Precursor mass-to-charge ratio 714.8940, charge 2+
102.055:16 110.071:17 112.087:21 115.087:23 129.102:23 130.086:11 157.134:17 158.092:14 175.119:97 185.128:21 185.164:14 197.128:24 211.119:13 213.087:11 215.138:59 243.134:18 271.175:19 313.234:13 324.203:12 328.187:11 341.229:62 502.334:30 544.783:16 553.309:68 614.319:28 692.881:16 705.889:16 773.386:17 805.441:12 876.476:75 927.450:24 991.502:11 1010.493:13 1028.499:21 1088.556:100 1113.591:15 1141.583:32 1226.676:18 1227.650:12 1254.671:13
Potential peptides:
- IARPDASSETLIR | confident, 99%
Mods: none | Mass error: +0.1 ppm | Bonds covered: 9 of 12 | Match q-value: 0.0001 | From protein: Holliday junction branch migration complex subunit RuvA (ruvA, P0A811) | Protein positions: 184-196 | Species: Escherichia coli | Observed mass: 1427.773 Da | Order not fixed by the main ion series: I1-A2, S7-E9
Annotation:
175.119 → y1
502.334 → y4
805.441 → y7
876.476 → y8
991.502 → y9
1088.556 → y10
544.783 → y10^2
185.128 → b2
341.229 → b3
553.309 → b5
927.450 → b9
1028.499 → b10
1141.583 → b11
1254.671 → b12
158.092 → y1-17
271.175 → y2-17
614.319 → y11-17^2
324.203 → b3-17
1010.493 → b10-18
157.134 → a2
313.234 → a3
1113.591 → a11
1226.676 → a12
705.889 → prec-18^2
197.128 → TL-18 internal
213.087 → PD internal
215.138 → TL internal
102.055 → immonium E
112.087 → immonium R-17

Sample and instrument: The sample was obtained from Escherichia coli. Peptides were generated by digestion with trypsin. Tandem mass spectra were obtained on Q Exactive by means of HCD fragmentation.